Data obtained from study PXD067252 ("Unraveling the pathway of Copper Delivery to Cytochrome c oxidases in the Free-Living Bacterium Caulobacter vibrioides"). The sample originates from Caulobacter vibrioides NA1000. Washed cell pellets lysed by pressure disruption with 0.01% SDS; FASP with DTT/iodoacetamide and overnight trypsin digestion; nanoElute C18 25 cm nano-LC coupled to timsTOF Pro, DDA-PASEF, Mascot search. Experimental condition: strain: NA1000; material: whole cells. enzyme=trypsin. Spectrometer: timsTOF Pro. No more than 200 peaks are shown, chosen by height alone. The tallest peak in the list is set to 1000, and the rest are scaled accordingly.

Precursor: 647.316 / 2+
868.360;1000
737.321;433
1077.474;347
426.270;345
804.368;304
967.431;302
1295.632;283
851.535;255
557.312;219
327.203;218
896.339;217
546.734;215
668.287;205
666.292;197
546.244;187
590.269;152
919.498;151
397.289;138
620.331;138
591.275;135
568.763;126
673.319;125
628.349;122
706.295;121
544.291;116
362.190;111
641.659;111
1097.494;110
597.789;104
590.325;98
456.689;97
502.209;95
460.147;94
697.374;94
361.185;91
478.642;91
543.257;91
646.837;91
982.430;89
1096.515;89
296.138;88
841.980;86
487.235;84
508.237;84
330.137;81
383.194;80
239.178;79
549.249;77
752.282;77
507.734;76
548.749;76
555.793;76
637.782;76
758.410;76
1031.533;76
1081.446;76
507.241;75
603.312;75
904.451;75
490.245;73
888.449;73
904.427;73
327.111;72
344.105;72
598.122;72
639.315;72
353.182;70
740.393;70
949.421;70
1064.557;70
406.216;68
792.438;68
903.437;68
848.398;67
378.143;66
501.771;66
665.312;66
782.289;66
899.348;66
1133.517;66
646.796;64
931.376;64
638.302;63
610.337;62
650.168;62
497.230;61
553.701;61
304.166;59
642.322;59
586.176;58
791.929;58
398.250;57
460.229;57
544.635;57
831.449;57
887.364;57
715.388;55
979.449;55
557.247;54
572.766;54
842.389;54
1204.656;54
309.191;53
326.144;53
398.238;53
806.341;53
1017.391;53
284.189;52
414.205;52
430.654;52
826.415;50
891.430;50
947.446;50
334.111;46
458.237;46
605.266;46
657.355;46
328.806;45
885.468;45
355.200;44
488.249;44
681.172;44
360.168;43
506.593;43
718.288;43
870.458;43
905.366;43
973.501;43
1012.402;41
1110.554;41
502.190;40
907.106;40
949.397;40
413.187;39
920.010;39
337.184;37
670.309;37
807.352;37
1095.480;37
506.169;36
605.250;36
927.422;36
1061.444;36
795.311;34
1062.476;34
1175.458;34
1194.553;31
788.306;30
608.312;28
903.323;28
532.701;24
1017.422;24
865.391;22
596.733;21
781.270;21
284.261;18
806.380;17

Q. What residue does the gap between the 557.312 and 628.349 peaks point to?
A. gap=71.037; residue=alanine (A); residue mass=71.037

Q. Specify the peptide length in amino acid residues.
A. The peptide is 12 residues long.

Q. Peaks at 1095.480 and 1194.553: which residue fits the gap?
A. Gap of 99.073 observed, consistent with residue mass 99.068 for valine (V).

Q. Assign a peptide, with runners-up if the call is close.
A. VVQVMASM(ox)AGER, probability 0.99

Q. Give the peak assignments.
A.
304.166 → y2
361.185 → y3
666.292 → y6
737.321 → y7
868.360 → y8
967.431 → y9
1095.480 → y10
1194.553 → y11
597.789 → y11²⁺
327.203 → b3
426.270 → b4
557.312 → b5
628.349 → b6
715.388 → b7
414.205 → y4-H2O
804.368 → y8-CH4SO
903.437 → y9-CH4SO
949.421 → y9-H2O
1077.474 → y10-H2O
309.191 → b3-H2O
610.337 → b6-H2O
697.374 → b7-H2O
638.302 → precursor-H2O²⁺